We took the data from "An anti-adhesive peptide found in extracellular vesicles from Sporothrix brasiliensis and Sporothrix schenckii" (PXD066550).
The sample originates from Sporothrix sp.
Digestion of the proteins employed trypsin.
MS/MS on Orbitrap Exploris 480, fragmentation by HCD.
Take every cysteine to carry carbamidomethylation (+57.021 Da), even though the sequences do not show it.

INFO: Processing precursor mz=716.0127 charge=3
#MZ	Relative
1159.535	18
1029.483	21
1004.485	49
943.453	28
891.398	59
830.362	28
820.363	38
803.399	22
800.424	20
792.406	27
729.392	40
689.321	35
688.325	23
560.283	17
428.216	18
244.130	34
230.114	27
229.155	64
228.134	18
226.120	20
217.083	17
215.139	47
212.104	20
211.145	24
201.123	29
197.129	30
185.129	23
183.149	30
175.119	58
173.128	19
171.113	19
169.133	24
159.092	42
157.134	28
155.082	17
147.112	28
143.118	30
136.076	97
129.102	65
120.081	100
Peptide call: ALSWAEEQNILAMEQEQR
Est. probability: 0.90
Calculated monoisotopic mass: 2145.0161 Da
Error: +0.1 ppm
Share of listed intensity explained: 26%
Bond coverage: 7 of 17
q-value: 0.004
Observed mass: 2145.016 Da
Identified fragments: 157.134 is a(2), 159.092 is imm W, 175.119 is y(1), 185.129 is b(2), 560.283 is y(4), 689.321 is y(5), 820.363 is y(6), 891.398 is y(7), 1004.485 is y(8)